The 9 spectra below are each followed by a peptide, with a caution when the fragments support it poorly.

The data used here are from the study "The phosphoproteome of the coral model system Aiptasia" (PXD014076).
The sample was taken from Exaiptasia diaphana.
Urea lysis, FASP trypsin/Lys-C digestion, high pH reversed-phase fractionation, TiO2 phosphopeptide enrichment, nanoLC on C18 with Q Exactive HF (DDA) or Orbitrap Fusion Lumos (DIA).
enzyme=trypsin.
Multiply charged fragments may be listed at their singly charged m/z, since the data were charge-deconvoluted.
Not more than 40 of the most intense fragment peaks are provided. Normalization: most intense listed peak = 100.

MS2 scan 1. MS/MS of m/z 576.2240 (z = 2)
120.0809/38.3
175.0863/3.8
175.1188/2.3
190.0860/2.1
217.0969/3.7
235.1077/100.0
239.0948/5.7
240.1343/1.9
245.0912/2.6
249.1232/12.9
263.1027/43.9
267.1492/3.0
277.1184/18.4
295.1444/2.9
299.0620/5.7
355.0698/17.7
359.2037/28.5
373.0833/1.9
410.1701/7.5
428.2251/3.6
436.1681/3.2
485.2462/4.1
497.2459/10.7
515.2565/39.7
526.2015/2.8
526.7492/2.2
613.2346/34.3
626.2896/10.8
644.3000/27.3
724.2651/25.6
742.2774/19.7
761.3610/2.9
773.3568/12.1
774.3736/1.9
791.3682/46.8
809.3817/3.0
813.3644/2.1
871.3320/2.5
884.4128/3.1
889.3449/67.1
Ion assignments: y1 +R 175.12, y3 +PS 359.20, y4 +S[+79.9663] 526.20, y5 +S 613.23, y6 +E 742.28, y7 +F 889.34, b2 +DF 263.10, b3 +F 410.17, y4-H3PO4 428.23, y5-H3PO4 515.26, y6-H3PO4 644.30, y6-H2O 724.27, y7-H3PO4 791.37, y7-H2O 871.33, y7-H2O^2+ 436.17, b2-H2O 245.09, a2 235.11, FE-CO internal 249.12, FF-CO internal 267.15, FE internal 277.12, FF internal 295.14, imm(F) 120.08
Peptide call: DFFESS[+79.9663]PSR
Probability: 98%
Other candidates: none
Monoisotopic mass: 1150.4332 Da | Mass error: +0.2 ppm | Share of listed intensity explained: 85% | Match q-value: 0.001

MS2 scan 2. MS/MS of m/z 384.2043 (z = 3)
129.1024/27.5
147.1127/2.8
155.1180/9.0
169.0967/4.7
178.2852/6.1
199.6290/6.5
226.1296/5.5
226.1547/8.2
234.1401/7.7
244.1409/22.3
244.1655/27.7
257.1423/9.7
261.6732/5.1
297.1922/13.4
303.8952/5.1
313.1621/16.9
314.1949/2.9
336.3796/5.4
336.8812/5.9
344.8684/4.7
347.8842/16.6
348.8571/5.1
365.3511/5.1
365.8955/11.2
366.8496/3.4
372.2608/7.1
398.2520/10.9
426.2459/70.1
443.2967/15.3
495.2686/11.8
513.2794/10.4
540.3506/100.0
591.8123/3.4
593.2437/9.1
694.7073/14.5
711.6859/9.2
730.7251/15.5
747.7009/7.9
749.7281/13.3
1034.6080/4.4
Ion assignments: y1 +K 147.11, y2 +P 244.17, y3 +K 372.26, y4 +A 443.30, y5 +P 540.35, y6^2+ +S 314.19, b2 +RS 244.14, y1-H2O 129.10, y2-H2O 226.15, b2-H2O 226.13, b3-H3PO4 313.16, b4-H3PO4 426.25, b5-H3PO4 513.28, b5-H2O 593.24, b5-H3PO4^2+ 257.14, PA internal 169.10, PAK internal 297.19
Peptide call: RSS[+79.9663]LSPAKPK
Probability: 85%
Other candidates: RS[+79.9663]SLSPAKPK - 10%
Monoisotopic mass: 1149.5907 Da | Mass error: +0.3 ppm | Share of listed intensity explained: 65% | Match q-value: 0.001 | Protein: [histone H3]-lysine(36) N-trimethyltransferase (A0A913XCX8)

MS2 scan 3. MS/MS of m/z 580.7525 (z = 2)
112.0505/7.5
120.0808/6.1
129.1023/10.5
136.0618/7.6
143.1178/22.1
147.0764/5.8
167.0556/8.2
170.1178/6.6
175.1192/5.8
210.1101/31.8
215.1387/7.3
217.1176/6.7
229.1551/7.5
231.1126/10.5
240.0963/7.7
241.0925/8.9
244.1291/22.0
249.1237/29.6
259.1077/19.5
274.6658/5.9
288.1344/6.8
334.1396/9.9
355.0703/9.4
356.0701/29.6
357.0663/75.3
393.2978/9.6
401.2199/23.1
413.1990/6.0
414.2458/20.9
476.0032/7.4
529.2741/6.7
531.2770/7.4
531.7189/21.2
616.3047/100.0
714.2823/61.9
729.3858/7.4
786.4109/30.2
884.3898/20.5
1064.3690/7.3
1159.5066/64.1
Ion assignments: y1 +R 175.12, y6 714.28, y8 +GI 884.39, b3 +EFG 334.14, y4-H3PO4 414.25, y5-H3PO4 529.27, y6-H3PO4 616.30, y7-H3PO4 729.39, y8-H3PO4 786.41, b2-H2O 259.11, a2 249.12, imm(F) 120.08
Peptide call: EFGISDGS[+79.9663]IR
Probability: 98%
Other candidates: none
Monoisotopic mass: 1159.4911 Da | Mass error: -0.5 ppm | Share of listed intensity explained: 42% | Protein: Phosphorylase b kinase regulatory subunit (A0A913XBP7)

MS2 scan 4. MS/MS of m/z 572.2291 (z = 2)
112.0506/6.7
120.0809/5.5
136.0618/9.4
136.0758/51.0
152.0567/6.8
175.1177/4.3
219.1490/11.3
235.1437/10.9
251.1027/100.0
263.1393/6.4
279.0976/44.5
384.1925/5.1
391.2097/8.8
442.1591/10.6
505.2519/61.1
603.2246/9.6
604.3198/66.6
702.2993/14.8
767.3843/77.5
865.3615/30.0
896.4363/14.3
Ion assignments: y1 +R 175.12, y4 +NFS[+79.9663] 603.22, y5 +V 702.30, y6 +Y 865.36, b2 +DY 279.10, b3 +Y 442.16, y3-H3PO4 391.21, y4-H3PO4 505.25, y5-H3PO4 604.32, y6-H3PO4 767.38, y6-H3PO4^2+ 384.19, a2 251.10, YV-CO internal 235.14, YV internal 263.14, imm(F) 120.08, imm(Y) 136.08
Peptide call: DYYVNFS[+79.9663]R
Probability: 99%
Other candidates: none
Monoisotopic mass: 1142.4434 Da | Mass error: +0.2 ppm | Share of listed intensity explained: 91% | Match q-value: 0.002 | Protein: Junctophilin (A0A913WU29)

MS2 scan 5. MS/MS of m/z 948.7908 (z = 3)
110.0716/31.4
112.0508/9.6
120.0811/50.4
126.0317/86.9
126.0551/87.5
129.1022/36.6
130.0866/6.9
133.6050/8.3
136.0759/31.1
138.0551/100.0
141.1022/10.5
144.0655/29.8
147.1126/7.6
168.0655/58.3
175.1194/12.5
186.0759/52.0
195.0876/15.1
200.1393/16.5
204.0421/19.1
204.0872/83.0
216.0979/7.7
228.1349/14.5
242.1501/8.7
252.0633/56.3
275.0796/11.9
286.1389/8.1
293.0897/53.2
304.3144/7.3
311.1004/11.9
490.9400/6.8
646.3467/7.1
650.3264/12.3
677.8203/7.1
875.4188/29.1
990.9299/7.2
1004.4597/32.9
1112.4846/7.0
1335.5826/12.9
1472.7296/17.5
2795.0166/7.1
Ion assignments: y1 +K 147.11, y6 646.35, y8 +ND 875.42, y9 +E 1004.46, y14 1472.73, b2 +GH 195.09, b6 650.33, b10 1112.48, y1-H2O 129.10, y1-NH3 130.09, b12-H2O^2+ 677.82, IGA internal 242.15, imm(H) 110.07, imm(F) 120.08
Peptide call: GHLDNISNNM[+15.9949]FIGAINIENDTANNVK
Probability: 90%
Other candidates: none
Monoisotopic mass: 2843.3508 Da | Mass error: -0.1 ppm | Share of listed intensity explained: 25% | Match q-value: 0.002 | Protein: Aconitate hydratase, mitochondrial (A0A913X5C2)

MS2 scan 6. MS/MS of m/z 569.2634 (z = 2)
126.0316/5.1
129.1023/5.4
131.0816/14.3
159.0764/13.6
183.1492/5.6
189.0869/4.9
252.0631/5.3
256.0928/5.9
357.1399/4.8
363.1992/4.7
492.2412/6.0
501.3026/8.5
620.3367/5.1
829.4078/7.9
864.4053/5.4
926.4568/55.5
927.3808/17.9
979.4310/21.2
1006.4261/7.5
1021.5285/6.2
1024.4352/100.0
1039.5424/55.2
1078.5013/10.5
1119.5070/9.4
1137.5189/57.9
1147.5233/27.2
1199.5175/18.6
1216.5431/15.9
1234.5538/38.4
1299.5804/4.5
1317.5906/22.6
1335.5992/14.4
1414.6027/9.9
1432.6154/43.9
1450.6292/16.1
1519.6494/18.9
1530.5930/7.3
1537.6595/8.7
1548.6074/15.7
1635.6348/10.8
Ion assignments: y4 501.30, y8 927.38, y9 +P 1024.44, y1-H2O 129.10, y8-H3PO4 829.41, y9-H3PO4 926.46, y9-H2O 1006.43, a2 183.15, prec 1137.52, PGSD internal 357.14
Peptide call: LPGSDS[+79.9663]PKEK
Probability: 65%
Other candidates: LPGS[+79.9663]DSPKEK - 25%

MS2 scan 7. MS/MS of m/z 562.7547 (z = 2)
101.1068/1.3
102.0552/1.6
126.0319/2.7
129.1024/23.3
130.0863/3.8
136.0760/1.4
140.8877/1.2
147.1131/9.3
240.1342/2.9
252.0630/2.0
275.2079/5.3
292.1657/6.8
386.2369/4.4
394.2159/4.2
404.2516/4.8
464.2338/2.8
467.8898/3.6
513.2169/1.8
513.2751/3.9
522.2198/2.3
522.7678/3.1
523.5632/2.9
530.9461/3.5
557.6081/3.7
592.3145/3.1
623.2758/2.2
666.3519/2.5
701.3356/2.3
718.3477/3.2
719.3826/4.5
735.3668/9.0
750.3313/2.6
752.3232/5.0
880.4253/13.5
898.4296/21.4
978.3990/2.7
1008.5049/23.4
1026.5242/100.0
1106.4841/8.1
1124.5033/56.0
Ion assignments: y1 +K 147.11, y2 +K 275.21, y3 +E 404.25, y5 +FD 666.35, b2 +KY 292.17, b7 978.40, y1-H2O 129.10, y1-NH3 130.09, y3-H2O 386.24, y6-H3PO4 735.37, y7-H3PO4 898.43, b6-H3PO4 752.32, b7-H3PO4 880.43, a1 101.11, prec 1124.50, imm(E) 102.06, imm(Y) 136.08
Peptide call: KYS[+79.9663]FDEKK
Probability: 99%
Other candidates: none
Monoisotopic mass: 1123.4951 Da | Mass error: -0.2 ppm | Share of listed intensity explained: 48% | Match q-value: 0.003

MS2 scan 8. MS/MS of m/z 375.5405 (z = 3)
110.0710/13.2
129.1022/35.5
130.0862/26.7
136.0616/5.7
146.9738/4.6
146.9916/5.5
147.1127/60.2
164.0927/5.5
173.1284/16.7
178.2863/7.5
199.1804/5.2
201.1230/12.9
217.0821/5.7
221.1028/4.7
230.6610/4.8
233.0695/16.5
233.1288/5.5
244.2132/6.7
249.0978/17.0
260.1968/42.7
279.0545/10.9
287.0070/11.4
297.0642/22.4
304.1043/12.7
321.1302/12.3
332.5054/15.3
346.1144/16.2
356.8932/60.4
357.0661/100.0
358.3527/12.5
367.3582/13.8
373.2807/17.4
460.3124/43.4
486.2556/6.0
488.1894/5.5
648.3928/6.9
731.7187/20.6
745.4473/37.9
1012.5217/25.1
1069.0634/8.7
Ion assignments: y1 +K 147.11, y2 +I 260.20, y3 +L 373.28, y4 +S 460.31, y4^2+ 230.66, y6 +ST 648.39, y7 +P 745.45, y1-H2O 129.10, y1-NH3 130.09, PSTSL internal 486.26, imm(H) 110.07
Peptide call: NQHPSTSLIK
Probability: 99%
Other candidates: none
Monoisotopic mass: 1123.5986 Da | Mass error: +1.0 ppm | Share of listed intensity explained: 39% | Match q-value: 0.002 | Protein: Large ribosomal subunit protein eL33 (A0A913WR89)

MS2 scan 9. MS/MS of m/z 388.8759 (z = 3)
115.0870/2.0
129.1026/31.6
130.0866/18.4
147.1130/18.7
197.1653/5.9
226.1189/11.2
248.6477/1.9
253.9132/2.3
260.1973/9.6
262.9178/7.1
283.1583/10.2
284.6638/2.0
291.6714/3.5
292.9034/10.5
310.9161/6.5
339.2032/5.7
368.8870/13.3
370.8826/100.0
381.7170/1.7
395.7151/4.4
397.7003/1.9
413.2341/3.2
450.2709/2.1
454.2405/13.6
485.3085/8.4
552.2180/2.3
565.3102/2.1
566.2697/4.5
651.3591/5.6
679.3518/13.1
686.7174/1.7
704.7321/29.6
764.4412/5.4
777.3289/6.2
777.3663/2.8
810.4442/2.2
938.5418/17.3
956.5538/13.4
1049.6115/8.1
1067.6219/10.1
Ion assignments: y1 +K 147.11, y2 +L 260.20, y4 +PQ 485.31, b6 777.37, y1-H2O 129.10, y1-NH3 130.09, y7-H3PO4^2+ 413.23, y8-H3PO4 938.54, b3-H2O 339.20, b4-NH3^2+ 248.65, b5-H3PO4^2+ 291.67, LDRS[+79.9663] internal 552.22
Peptide call: KLDRS[+79.9663]PQLK
Probability: 99%
Other candidates: none
Monoisotopic mass: 1163.6064 Da | Mass error: -0.4 ppm | Share of listed intensity explained: 29% | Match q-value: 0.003 | Protein: Katanin p80 WD40 repeat-containing subunit B1 (KATNB1, A0A913XQS5)